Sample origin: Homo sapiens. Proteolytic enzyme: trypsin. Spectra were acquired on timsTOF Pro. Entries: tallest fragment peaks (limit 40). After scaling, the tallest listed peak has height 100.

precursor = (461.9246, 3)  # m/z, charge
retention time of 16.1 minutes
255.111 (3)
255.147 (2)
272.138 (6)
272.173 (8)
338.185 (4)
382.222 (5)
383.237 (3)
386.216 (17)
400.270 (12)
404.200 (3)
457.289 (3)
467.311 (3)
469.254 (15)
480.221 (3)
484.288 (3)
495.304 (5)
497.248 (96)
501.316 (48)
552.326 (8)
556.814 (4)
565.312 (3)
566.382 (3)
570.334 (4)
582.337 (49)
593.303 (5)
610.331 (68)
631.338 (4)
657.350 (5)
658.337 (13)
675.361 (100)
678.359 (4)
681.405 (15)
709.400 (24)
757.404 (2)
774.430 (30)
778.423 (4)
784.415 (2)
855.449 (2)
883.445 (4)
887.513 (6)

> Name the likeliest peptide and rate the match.
DRPQIVC(pam)TKPR
Confidence in the match: almost certain, 99%

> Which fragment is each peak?
b2-NH3 (255.111), y2-NH3 (255.147), b2 (272.138), y2 (272.173), y5²⁺ (338.185), internal-RPQ (382.222), y3-NH3 (383.237), y3 (400.270), internal-C(pam)TK (404.200), a4 (469.254), b4-NH3 (480.221), y4-NH3 (484.288), internal-RPQI (495.304), b4 (497.248), y4 (501.316), y9²⁺ (556.814), a5 (582.337), b5-NH3 (593.303), b5 (610.331), y5-H2O (657.350), y5-NH3 (658.337), y5 (675.361), a6 (681.405), b6 (709.400), y6-NH3 (757.404), y6 (774.430), a7 (855.449), b7 (883.445), y7 (887.513)

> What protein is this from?
Neurocan core protein (NCAN, O14594), residues 1265 to 1275.

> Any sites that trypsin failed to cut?
No.

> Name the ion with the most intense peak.
m/z 675.361 is assigned as y5, that is, the last 5 residues (CTKPR), charge 1+.

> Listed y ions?
y2, y3, y4, y5, y6, y7 and y9.